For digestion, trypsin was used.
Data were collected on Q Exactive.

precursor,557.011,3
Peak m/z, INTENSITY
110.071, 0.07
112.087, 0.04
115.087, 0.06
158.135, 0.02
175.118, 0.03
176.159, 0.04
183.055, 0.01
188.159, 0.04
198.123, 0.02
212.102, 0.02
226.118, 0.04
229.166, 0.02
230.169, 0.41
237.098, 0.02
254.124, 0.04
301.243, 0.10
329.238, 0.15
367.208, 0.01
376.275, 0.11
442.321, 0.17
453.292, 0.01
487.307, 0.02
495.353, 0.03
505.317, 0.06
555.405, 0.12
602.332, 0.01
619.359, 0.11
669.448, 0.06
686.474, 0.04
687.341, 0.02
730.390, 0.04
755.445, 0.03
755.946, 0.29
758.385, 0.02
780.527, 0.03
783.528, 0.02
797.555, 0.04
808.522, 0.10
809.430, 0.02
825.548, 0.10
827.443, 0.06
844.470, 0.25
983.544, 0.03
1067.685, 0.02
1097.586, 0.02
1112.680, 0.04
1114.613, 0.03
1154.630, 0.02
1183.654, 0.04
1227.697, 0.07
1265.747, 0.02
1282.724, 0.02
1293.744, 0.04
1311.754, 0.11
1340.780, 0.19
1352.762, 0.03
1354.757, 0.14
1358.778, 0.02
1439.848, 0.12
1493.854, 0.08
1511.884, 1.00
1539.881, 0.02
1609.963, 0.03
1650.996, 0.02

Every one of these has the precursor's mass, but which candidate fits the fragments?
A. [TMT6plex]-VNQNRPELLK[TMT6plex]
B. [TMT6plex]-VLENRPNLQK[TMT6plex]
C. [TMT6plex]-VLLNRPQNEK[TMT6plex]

[TMT6plex]-VLLNRPQNEK[TMT6plex], choice C. How many b and y ions does each candidate match? 4 for A, 6 for B and 13 for C.

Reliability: 99%
Assigned peaks: Imm-R-NH3 = 112.087; tag ion = 230.169; a1+ = 301.243; b1+ = 329.238; y1+ = 376.275; b2+ = 442.321; b6-NH3++ = 453.292; y2-H2O+ = 487.307; y2+ = 505.317; b3+ = 555.405; y3-NH3+ = 602.332; y3+ = 619.359; b4+ = 669.448; y4-NH3+ = 730.390; a5+ = 797.555; b5-NH3+ = 808.522; b5+ = 825.548; y5-NH3+ = 827.443; y5+ = 844.470; y6-NH3+ = 983.544; y7-NH3+ = 1097.586; y7+ = 1114.613; y8+ = 1227.697; a9+ = 1265.747; b9+ = 1293.744; y9+ = 1340.780